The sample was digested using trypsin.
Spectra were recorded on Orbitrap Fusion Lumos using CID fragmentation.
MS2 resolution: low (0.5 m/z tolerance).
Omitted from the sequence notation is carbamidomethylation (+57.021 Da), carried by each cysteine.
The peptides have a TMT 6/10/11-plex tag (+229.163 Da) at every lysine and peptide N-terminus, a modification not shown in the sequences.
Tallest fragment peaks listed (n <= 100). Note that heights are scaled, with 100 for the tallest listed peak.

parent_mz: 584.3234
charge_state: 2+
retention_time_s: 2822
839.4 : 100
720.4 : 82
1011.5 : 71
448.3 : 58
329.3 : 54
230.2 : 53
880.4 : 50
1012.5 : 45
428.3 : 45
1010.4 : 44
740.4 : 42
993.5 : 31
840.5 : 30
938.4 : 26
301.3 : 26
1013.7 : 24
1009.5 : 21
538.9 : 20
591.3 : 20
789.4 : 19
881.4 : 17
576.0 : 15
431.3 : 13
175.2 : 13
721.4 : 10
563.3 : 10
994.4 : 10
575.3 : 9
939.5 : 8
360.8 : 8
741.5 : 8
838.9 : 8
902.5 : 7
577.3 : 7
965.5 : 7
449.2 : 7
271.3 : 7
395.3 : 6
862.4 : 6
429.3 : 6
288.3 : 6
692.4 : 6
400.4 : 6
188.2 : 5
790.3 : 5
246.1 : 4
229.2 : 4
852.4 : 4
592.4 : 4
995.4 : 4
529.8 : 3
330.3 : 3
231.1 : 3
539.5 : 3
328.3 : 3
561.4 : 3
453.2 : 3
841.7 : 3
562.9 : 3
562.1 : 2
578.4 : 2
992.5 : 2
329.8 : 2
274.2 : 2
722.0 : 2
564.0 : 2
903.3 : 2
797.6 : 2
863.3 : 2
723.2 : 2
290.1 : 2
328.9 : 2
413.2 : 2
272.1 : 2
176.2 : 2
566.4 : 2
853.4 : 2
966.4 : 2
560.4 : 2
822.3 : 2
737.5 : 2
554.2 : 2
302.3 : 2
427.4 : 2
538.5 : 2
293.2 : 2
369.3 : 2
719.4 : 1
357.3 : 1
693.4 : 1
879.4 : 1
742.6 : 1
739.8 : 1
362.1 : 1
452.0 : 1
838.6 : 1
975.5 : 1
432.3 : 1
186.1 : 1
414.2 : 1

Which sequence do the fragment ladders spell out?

For precursor m/z 584.3234 and charge 2+: neutral mass 1166.632 Da.

For the y series, read from the C-terminus and start from water plus a proton (19.018):
y1 175.2: +156.2 = R
y2 288.3: +113.1 = L/I
y3 448.3: +160.0 = C(+57.02)
y4 577.3: +129.0 = E
y5 740.4: +163.1 = Y
y6 839.4: +99.0 = V
From the last y ion up to MH+: 328.2 = V with the terminal +229.16

b series (read from the N-terminus; start 1.007, a proton):
b1 329.3: +328.3 = V with the terminal +229.16
b2 428.3: +99.0 = V
b3 591.3: +163.0 = Y
b4 720.4: +129.1 = E
b5 880.4: +160.0 = C(+57.02)
b6 993.5: +113.1 = L/I
Step from the final b ion to the whole peptide (MH+ - H2O): 156.1 = R

It matches VVYECLR, which is 1166.632 Da by calculation. The steps do not tell L from I, so the letters chosen there are not shown by the ladders.

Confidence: 99%
Identified fragments: 175.2 is y1; 271.3 is y2-NH3; 288.3 is y2; 301.3 is a1; 329.3 is b1; 400.4 is a2; 428.3 is b2; 429.3 is b2 M+1; 431.3 is y3-NH3; 432.3 is y3-NH3 M+1; 448.3 is y3; 449.2 is y3 M+1; 563.3 is a3; 575.3 is p-H2O++; 577.3 is y4; 578.4 is y4 M+1; 591.3 is b3; 592.4 is b3 M+1; 720.4 is b4; 721.4 is b4 M+1; 740.4 is y5; 741.5 is y5 M+1; 839.4 is y6; 840.5 is y6 M+1; 862.4 is b5-H2O; 863.3 is b5-H2O M+1; 880.4 is b5; 881.4 is b5 M+1; 993.5 is b6; 994.4 is b6 M+1